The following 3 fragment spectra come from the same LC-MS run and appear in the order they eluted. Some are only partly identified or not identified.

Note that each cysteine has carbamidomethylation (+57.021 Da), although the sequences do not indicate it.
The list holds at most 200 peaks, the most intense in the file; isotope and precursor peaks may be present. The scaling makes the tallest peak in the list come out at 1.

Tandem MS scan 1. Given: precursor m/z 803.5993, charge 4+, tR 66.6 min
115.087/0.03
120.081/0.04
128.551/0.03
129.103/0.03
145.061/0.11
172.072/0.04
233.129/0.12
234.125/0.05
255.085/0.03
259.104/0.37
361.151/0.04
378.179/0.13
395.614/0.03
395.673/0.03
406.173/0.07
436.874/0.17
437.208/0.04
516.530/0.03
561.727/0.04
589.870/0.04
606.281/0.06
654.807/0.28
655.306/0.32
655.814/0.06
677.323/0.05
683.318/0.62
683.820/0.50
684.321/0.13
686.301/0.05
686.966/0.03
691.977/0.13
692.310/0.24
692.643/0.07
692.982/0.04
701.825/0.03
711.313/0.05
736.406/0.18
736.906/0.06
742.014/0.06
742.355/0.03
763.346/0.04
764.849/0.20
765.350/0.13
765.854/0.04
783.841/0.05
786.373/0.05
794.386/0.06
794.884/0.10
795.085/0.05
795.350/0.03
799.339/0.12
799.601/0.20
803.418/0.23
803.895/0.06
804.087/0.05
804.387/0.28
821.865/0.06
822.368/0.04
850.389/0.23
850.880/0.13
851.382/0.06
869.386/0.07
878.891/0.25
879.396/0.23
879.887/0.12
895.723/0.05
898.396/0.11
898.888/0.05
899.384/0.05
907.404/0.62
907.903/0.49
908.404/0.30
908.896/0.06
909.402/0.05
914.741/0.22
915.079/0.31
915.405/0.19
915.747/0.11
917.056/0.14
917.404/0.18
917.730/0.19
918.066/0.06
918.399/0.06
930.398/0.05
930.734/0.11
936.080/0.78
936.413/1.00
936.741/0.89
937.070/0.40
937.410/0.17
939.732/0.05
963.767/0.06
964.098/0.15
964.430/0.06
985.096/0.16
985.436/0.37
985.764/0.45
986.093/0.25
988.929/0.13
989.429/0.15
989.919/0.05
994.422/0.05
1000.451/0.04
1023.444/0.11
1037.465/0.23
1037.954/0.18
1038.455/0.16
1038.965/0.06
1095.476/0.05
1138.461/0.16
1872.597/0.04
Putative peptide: SGNFGGSRNM[Oxidation]GGPYGGGNYGPGGSGGSGGYGGRSR (prob. 90%)
Theoretical neutral mass: 3210.3670 Da | Error: +0.3 ppm | Matched intensity: 66% | Measured neutral mass: 3210.368 Da
Labelled peaks: immonium F = 120.081 | b2 = 145.061 | GN internal = 172.072 | b3 = 259.104 | a4 = 378.179 | b4 = 406.173 | y15+++ = 436.874 | y15+++ isotope = 437.208 | y14++ = 606.281 | y15++ = 654.807 | y15++ isotope = 655.306 | y16++ = 683.318 | y16++ isotope = 683.820 | y16++ 2nd isotope = 684.321 | y23+++ = 691.977 | y23+++ isotope = 692.310 | y23+++ 2nd isotope = 692.643 | y23+++ 3rd isotope = 692.982 | b8 = 763.346 | y17++ = 764.849 | y17++ isotope = 765.350 | y17++ 2nd isotope = 765.854 | precursor-NH3++++ = 799.339 | y18++ = 821.865 | y18++ isotope = 822.368 | y19++ = 850.389 | y20++ = 878.891 | y20++ isotope = 879.396 | y21-H2O++ = 898.396 | y21++ = 907.404 | y21++ isotope = 907.903 | y21++ 2nd isotope = 908.404 | y31+++ = 936.080 | y31+++ isotope = 936.413 | y31+++ 2nd isotope = 936.741 | y31+++ 3rd isotope = 937.070 | y32+++ = 985.096 | y32+++ isotope = 985.436 | y32+++ 2nd isotope = 985.764 | y32+++ 3rd isotope = 986.093 | y22++ = 988.929 | y22++ isotope = 989.429 | y23++ = 1037.465 | b12 = 1138.461

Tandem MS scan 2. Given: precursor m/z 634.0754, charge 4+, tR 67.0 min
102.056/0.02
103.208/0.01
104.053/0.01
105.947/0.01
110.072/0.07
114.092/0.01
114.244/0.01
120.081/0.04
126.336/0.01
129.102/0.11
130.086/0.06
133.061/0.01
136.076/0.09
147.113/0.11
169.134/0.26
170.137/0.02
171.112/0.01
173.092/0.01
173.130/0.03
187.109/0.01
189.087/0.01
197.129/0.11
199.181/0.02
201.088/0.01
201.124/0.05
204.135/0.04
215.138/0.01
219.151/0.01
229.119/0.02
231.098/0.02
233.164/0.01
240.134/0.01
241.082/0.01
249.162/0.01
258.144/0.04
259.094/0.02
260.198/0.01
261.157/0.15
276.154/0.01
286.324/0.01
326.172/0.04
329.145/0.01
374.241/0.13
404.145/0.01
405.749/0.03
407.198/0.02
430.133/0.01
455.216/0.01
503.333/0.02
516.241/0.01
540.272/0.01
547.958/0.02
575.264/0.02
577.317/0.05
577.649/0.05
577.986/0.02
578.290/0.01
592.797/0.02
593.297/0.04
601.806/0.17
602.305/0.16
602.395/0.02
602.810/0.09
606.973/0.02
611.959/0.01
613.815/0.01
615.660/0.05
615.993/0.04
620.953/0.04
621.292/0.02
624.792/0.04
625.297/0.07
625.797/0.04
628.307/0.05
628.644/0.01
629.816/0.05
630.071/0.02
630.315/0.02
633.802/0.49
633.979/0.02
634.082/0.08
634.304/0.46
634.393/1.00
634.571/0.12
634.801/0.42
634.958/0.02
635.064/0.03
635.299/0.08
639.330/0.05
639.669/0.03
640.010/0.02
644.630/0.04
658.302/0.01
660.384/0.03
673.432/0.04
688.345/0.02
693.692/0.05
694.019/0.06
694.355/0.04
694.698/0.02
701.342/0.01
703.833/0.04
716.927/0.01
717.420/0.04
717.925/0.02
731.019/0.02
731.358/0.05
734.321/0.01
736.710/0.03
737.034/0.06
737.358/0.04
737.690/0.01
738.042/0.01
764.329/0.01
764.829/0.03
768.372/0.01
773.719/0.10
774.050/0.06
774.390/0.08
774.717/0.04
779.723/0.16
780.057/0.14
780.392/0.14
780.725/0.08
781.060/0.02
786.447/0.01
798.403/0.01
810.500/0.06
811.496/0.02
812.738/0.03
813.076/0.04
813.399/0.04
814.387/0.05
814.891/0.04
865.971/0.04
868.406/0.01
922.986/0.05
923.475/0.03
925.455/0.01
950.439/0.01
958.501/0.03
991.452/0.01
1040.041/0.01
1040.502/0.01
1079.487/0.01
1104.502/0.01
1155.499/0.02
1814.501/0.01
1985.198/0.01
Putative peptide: PVEEYAN[Deamidated]CHLARAPNHAVVTRK (prob. 55%); alternatively PVEEYANCHLARAPN[Deamidated]HAVVTRK (prob. 45%)
These differ only in where the modification sits.
Measured neutral mass: 2532.272 Da
Labelled peaks (top candidate): immonium E = 102.056 | immonium H = 110.072 | y1-H2O = 129.102 | y1-NH3 = 130.086 | immonium Y = 136.076 | y1 = 147.113 | a2 = 169.134 | a2 isotope = 170.137 | AV internal = 171.112 | VT-CO internal = 173.130 | b2 = 197.129 | VT internal = 201.124 | VE internal = 229.119 | EE-CO internal = 231.098 | EE-H2O internal = 241.082 | EE internal = 259.094 | b3 = 326.172 | y7++ = 405.749 | b4 = 455.216 | y4 = 503.333 | b15+++ = 575.264 | y15+++ = 577.317 | y15+++ isotope = 577.649 | y15+++ 2nd isotope = 577.986 | y5 = 602.395 | y16+++ = 615.660 | y16+++ isotope = 615.993 | b16+++ = 620.953 | b16+++ isotope = 621.292 | precursor-NH3++++ = 629.816 | precursor-NH3++++ isotope = 630.071 | y17+++ = 639.330 | y17+++ isotope = 639.669 | b17+++ = 644.630 | y12++ = 660.384 | y6 = 673.432 | y18+++ = 693.692 | y13++ = 716.927 | y19+++ = 736.710 | y20+++ = 779.723 | y20+++ isotope = 780.057 | y20+++ 2nd isotope = 780.392 | y20+++ 3rd isotope = 780.725 | y7 = 810.500 | y7 isotope = 811.496 | y21+++ = 812.738 | y21+++ isotope = 813.076 | y16++ = 922.986 | y17++ = 958.501 | y18++ = 1040.041

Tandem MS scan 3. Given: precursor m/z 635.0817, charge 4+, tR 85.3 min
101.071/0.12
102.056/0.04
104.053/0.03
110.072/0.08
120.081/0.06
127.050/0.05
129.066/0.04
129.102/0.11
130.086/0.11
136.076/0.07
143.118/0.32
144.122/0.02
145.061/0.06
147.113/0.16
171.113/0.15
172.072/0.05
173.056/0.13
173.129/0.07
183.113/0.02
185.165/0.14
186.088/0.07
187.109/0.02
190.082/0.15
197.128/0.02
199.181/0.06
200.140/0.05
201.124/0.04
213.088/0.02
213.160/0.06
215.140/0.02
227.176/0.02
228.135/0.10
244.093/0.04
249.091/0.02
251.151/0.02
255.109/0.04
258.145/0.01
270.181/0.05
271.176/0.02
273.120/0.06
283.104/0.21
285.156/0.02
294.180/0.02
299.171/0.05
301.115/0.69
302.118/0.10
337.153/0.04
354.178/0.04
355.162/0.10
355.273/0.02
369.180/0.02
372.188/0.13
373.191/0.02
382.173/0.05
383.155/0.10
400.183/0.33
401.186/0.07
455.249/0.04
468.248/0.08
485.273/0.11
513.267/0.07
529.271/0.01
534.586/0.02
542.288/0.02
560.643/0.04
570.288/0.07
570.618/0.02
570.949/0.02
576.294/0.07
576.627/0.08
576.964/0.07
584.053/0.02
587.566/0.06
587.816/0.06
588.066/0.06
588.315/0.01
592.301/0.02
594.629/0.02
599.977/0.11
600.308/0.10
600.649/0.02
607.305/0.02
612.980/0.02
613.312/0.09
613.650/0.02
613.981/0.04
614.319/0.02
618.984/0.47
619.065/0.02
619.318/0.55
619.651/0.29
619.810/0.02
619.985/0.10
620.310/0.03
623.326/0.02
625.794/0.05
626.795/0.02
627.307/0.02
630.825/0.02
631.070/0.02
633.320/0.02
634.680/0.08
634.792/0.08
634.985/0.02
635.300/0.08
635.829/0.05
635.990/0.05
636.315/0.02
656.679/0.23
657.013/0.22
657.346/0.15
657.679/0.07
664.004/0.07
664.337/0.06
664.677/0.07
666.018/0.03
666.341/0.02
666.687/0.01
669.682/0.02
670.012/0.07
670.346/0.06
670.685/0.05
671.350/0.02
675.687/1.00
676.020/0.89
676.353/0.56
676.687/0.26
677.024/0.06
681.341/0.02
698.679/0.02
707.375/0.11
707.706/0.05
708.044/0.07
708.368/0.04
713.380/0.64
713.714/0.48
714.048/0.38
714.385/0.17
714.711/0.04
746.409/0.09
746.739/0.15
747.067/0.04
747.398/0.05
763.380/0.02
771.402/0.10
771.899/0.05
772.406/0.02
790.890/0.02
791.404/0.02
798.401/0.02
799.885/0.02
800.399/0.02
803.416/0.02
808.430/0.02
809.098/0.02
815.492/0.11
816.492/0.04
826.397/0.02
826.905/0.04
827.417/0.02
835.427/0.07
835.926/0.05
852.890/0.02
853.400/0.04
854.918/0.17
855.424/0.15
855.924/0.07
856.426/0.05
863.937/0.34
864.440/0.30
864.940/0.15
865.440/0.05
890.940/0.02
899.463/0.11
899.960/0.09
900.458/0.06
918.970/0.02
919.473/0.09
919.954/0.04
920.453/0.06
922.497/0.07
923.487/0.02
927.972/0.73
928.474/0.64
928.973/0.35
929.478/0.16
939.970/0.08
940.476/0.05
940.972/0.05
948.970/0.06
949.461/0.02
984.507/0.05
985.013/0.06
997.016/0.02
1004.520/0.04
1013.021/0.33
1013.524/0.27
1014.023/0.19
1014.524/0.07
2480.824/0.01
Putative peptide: N[Deamidated]GQVIGIGAGQQSRIHCTRLAGDK (prob. 98%)
Theoretical neutral mass: 2536.2929 Da | Error: +1.9 ppm | Matched intensity: 78% | Measured neutral mass: 2536.298 Da
Labelled peaks: immonium Q = 101.071 | immonium H = 110.072 | GA internal = 129.066 | y1-H2O = 129.102 | y1-NH3 = 130.086 | IG-CO internal = 143.118 | IG-CO internal isotope = 144.122 | a2 = 145.061 | y1 = 147.113 | IG internal = 171.113 | b2 = 173.056 | VI-CO internal = 185.165 | GQ internal = 186.088 | QV-CO internal = 200.140 | VI internal = 213.160 | QV internal = 228.135 | AGD internal = 244.093 | IH internal = 251.151 | VIG internal = 270.181 | a3 = 273.120 | b3-H2O = 283.104 | GQV internal = 285.156 | GIGA internal = 299.171 | b3 = 301.115 | b3 isotope = 302.118 | y4-H2O = 372.188 | y4-H2O isotope = 373.191 | b4-H2O = 382.173 | b4-NH3 = 383.155 | b4 = 400.183 | b4 isotope = 401.186 | y5-H2O = 485.273 | b5 = 513.267 | b6 = 570.288 | y15+++ = 576.294 | y15+++ isotope = 576.627 | y15+++ 2nd isotope = 576.964 | y16+++ = 599.977 | y16+++ isotope = 600.308 | y17+++ = 618.984 | y17+++ isotope = 619.318 | y17+++ 2nd isotope = 619.651 | y17+++ 3rd isotope = 619.985 | precursor-NH3++++ = 630.825 | y18+++ = 656.679 | y18+++ isotope = 657.013 | y18+++ 2nd isotope = 657.346 | y18+++ 3rd isotope = 657.679 | b7-NH3 = 666.341 | y19+++ = 675.687 | y19+++ isotope = 676.020 | y19+++ 2nd isotope = 676.353 | y19+++ 3rd isotope = 676.687 | y12++ = 707.375 | y20+++ = 713.380 | y20+++ isotope = 713.714 | y20+++ 2nd isotope = 714.048 | y20+++ 3rd isotope = 714.385 | y21+++ = 746.409 | y21+++ isotope = 746.739 | y21+++ 2nd isotope = 747.067 | y21+++ 3rd isotope = 747.398 | y13++ = 771.402 | y13++ isotope = 771.899 | y13++ 2nd isotope = 772.406 | y14++ = 835.427 | y14++ isotope = 835.926 | y15++ = 863.937 | y15++ isotope = 864.440 | y15++ 2nd isotope = 864.940 | y15++ 3rd isotope = 865.440 | y16-NH3++ = 890.940 | y16++ = 899.463 | y16++ isotope = 899.960 | y16++ 2nd isotope = 900.458 | y17-H2O++ = 918.970 | y17++ = 927.972 | y17++ isotope = 928.474 | y17++ 2nd isotope = 928.973 | y17++ 3rd isotope = 929.478 | b18++ = 939.970 | b18++ isotope = 940.476 | b18++ 2nd isotope = 940.972 | y18++ = 984.507 | y18++ isotope = 985.013 | y19-NH3++ = 1004.520 | y19++ = 1013.021 | y19++ isotope = 1013.524 | y19++ 2nd isotope = 1014.023 | y19++ 3rd isotope = 1014.524

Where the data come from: Sample: Homo sapiens. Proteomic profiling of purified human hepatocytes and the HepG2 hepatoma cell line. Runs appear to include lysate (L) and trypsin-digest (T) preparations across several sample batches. Sample details: method: Q Exactive, LC-MS/MS. For digestion, trypsin was used. Ion dissociation was performed by HCD.